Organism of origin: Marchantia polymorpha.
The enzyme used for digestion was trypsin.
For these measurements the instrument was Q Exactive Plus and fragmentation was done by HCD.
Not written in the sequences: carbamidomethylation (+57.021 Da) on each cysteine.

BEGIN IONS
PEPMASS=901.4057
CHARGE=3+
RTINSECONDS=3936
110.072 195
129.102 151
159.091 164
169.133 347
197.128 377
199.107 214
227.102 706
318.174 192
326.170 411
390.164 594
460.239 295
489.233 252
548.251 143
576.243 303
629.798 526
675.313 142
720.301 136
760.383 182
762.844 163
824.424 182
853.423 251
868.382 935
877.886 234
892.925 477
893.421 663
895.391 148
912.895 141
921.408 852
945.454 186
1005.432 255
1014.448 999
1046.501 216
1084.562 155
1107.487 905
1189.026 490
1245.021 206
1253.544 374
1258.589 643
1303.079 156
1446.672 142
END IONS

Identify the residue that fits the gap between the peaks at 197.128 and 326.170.
The spacing of 129.042 matches glutamate (E), whose residue mass is 129.043.

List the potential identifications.
VPEYWWSTEEHPDTPKEGSENGK (confidence 99%)

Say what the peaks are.
H immonium 110.072, y1-H2O 129.102, W immonium 159.091, a2 169.133, b2 197.128, internal TP 199.107, internal PE 227.102, y3 318.174, b3 326.170, internal PEY 390.164, b4 489.233, internal PEYW 576.243, y12++ 629.798, b5 675.313, y14++ 762.844, y22+++ 868.382, y16++ 877.886, precursor-H2O+++ 895.391, y17-NH3++ 912.895, y17++ 921.408, y9 945.454, y18++ 1014.448, y10 1046.501, y19++ 1107.487, y20++ 1189.026, y21-NH3++ 1245.021, y21++ 1253.544, y12 1258.589